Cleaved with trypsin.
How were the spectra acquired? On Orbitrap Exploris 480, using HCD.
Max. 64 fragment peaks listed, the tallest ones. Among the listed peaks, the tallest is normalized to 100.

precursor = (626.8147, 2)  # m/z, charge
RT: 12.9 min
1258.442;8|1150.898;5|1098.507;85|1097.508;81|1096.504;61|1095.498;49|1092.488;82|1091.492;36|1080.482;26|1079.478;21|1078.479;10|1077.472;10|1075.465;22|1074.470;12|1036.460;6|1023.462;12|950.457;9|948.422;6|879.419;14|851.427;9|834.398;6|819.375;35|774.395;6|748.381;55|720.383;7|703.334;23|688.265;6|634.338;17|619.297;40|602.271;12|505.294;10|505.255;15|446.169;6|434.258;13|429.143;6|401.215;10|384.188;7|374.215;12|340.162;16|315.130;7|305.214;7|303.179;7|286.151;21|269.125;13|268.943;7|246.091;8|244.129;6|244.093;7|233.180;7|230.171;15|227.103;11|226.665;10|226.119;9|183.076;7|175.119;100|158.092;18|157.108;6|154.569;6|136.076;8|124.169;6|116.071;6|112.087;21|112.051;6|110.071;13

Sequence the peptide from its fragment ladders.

A neutral mass of 1251.615 Da follows from the precursor at m/z 626.8147 with charge 2+.

y ladder from the C-terminus, baseline water + proton = 19.018:
y1 175.119: +156.101 = R
y2 303.179: +128.060 = Q
y3 374.215: +71.036 = A
y4 505.255: +131.040 = M
y5 619.297: +114.042 = N
y7 819.375: +200.078 = maybe A + E, or C + P; order not shown
Interval from the last y ion to the full peptide (MH+): 433.25 = E with the terminal +304.21

b series, N-terminal residue first, counted from a proton (1.007):
b1 434.258: +433.251 = E with the terminal +304.21
b2 505.294: +71.036 = A
b3 634.338: +129.044 = E
b4 748.381: +114.043 = N
b5 879.419: +131.038 = M
b6 950.457: +71.038 = A
Step from the last b ion to MH+ less water: 284.15 = maybe Q + R; order not shown

The peptide matched here is [TMTpro]-EAENMAQR; its mass is calculated as 1251.620 Da.

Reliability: almost certain
Matched peaks:
- 175.119: y1
- 303.179: y2
- 374.215: y3
- 505.255: y4
- 619.297: y5
- 819.375: y7
- 434.258: b1
- 505.294: b2
- 634.338: b3
- 748.381: b4
- 879.419: b5
- 950.457: b6
- 157.108: y1-18
- 158.092: y1-17
- 286.151: y2-17
- 602.271: y5-17
- 720.383: a4
- 851.427: a5
- 315.130: internal AEN
- 446.169: internal AENM
- 112.087: imm R-17
- 305.214: tag ion